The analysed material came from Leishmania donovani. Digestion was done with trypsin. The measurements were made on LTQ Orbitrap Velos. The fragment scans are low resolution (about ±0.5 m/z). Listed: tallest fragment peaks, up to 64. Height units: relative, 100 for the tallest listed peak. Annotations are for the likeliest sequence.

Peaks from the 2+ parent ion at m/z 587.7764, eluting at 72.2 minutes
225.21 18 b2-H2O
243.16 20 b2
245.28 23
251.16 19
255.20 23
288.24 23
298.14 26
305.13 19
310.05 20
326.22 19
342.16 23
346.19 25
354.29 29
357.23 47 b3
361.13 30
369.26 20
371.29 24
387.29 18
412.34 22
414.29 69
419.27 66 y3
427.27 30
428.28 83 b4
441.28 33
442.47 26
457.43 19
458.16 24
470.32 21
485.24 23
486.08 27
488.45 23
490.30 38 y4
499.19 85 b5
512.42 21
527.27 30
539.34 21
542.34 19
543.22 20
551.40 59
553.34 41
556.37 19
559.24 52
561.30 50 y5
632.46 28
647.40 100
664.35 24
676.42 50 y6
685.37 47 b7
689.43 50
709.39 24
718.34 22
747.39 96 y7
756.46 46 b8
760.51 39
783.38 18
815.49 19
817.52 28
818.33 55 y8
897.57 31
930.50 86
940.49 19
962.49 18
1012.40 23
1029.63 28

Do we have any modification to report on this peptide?
Yes. Present: acetylation on the N-terminus.

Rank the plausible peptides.
(ac)-SLNAADAADER
Estimated confidence: 99%
Also possible: nothing close

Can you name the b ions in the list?
b2, b3, b4, b5, b7 and b8.